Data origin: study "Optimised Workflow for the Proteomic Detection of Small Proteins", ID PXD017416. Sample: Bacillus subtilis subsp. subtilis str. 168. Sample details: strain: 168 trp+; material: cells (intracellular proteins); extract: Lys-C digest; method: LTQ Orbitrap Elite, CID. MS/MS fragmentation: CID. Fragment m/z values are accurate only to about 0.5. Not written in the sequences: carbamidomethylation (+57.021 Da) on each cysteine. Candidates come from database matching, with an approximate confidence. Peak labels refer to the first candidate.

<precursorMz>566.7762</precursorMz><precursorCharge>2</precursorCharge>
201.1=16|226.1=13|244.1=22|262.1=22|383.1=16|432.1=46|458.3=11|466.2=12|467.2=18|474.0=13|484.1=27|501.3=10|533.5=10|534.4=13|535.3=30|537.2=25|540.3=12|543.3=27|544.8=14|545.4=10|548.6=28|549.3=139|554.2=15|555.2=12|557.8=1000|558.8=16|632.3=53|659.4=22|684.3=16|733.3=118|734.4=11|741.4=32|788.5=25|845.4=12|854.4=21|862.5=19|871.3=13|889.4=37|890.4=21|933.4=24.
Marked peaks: y2 262.1; y6 632.3; y7 733.3; y9 933.4; y2-H2O 244.1; y5-H2O 543.3; b5-NH3 484.1; b9-NH3 854.4; precursor-H2O²⁺ 557.8; y7 M+1 734.4
Peptide call: QAAETAEGIDK (secure)
Calculated mass: 1131.5408 Da
Error: -2.6 ppm
Explained intensity: 66%
Bond coverage: 4 of 10
Protein: ATP synthase epsilon chain (atpC, P37812)
Cleavage: one end was not made by the enzyme